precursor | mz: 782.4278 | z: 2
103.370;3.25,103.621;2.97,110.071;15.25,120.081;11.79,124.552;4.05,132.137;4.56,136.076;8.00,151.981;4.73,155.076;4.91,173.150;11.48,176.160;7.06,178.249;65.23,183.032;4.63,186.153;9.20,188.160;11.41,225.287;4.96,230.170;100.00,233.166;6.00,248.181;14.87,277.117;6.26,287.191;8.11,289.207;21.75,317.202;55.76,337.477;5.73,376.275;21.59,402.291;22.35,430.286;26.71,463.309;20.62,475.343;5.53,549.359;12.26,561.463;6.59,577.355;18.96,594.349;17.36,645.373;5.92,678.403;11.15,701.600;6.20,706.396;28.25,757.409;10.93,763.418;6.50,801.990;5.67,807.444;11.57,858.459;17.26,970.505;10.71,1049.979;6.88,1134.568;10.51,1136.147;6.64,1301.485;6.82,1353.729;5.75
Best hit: [+229.1629]-SIFETYMSK[+229.1629]
Match confidence: 99%
Alternatives: none
Matched intensity: 64% | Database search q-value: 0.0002 | From protein: DIS3-like exonuclease 2 (DIS3L2, Q8IYB7) | Taxon: Homo sapiens | Precursor neutral mass: 1562.841 Da | Order not shown by the fragments: none
Fragment ions: 120.08 Imm-F, 136.08 Imm-Y, 230.17 cleaved tag, 277.12 FE internal, 289.21 a1, 317.20 b1, 376.28 y1, 402.29 a2, 430.29 b2, 463.31 y2, 549.36 a3, 577.36 b3, 594.35 y3, 678.40 a4, 706.40 b4, 757.41 y4, 807.44 b5, 858.46 y5, 970.51 b6, 1134.57 y7

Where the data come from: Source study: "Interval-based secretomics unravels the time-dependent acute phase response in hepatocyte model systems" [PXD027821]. Material from Homo sapiens was analysed. Protein digestion was performed with trypsin. Run on Q Exactive.